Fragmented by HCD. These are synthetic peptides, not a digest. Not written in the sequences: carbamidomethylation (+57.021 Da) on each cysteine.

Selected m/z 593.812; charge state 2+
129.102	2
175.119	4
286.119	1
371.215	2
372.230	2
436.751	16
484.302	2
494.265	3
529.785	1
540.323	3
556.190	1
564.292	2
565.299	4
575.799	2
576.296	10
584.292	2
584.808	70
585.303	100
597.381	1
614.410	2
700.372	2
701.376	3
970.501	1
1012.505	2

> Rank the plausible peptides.
QADEELLGRR
Confidence: 99%
Close rivals: nothing close

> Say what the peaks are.
585.303 p-NH3++, 584.808 p-H2O++, 436.751 y7++, 175.119 y1, 494.265 y8++, 371.215 y3-NH3, 372.230 y6++, 614.410 y5, 1012.505 b9, 484.302 y4-NH3, 970.501 y8-NH3, 529.785 y9++, 597.381 y5-NH3, 556.190 b5-NH3